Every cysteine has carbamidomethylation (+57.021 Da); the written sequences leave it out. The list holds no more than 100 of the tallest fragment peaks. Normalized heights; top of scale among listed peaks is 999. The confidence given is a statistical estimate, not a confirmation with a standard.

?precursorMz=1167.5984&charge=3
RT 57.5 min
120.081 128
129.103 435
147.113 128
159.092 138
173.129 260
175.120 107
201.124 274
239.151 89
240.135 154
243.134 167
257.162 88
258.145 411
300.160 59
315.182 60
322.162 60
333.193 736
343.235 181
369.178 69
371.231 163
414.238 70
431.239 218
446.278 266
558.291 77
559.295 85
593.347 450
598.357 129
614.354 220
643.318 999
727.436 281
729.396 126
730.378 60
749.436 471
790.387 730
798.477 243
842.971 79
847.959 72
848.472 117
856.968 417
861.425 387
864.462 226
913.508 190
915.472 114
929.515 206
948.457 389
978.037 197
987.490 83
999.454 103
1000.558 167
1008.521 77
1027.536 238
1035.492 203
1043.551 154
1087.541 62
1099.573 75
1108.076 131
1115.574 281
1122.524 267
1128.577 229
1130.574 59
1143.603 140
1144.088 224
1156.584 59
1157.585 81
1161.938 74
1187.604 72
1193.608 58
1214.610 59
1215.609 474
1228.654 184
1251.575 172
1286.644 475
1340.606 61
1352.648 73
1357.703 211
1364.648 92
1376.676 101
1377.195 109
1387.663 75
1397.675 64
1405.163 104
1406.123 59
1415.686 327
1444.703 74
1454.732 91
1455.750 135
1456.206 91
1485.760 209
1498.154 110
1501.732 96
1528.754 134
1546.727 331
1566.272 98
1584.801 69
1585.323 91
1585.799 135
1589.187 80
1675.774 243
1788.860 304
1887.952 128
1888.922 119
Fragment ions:
333.193: y(2)+
1286.644: y(11)+
1215.609: y(10)+
749.436: y(6)+
593.347: y(4)+
129.103: y(1)-H2O+
856.968: b(16)++
258.145: b(3)+
1546.727: y(13)+
1415.686: y(12)+
1788.860: y(15)+
1115.574: b(11)+
727.436: b(7)+
201.124: b(2)+
446.278: y(3)+
173.129: a(2)+
798.477: b(8)+
1675.774: y(14)+
1027.536: y(8)+
1128.577: y(9)+
864.462: y(7)+
614.354: b(6)+
1357.703: b(13)+
1485.760: b(14)+
929.515: b(9)+
978.037: b(18)++
913.508: b(17)++
1228.654: b(12)+
343.235: a(4)+
243.134: internal LE
1000.558: b(10)+
371.231: b(4)+
240.135: b(3)-H2O+
1043.551: b(19)++
1143.603: b(21)++
159.092: W immonium
1108.076: b(20)++
120.081: F immonium
147.113: y(1)+
1376.676: b(25)++
1501.732: y(26)++
1454.732: b(27)++
257.162: internal QK
1008.521: y(17)++
558.291: b(11)++
1099.573: b(20)-NH3++
1387.663: y(24)++
847.959: b(16)-H2O++
414.238: internal GLKD
1584.801: b(29)++
1397.675: y(12)-H2O+
315.182: y(2)-H2O+
1193.608: y(20)++
Candidate sequences: {"SIGLKDLAMADLEQKVLEMEASTYDGVFIWK": "99%"}
Molecular formula: C158H250N36O49S2
Monoisotopic mass: 3499.7619 Da
Backbone bonds with an ion: 27 of 30
Precursor neutral mass: 3499.773 Da

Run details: The sample analysed here came from Homo sapiens. Proteolytic enzyme: trypsin. Fragmentation was carried out by HCD.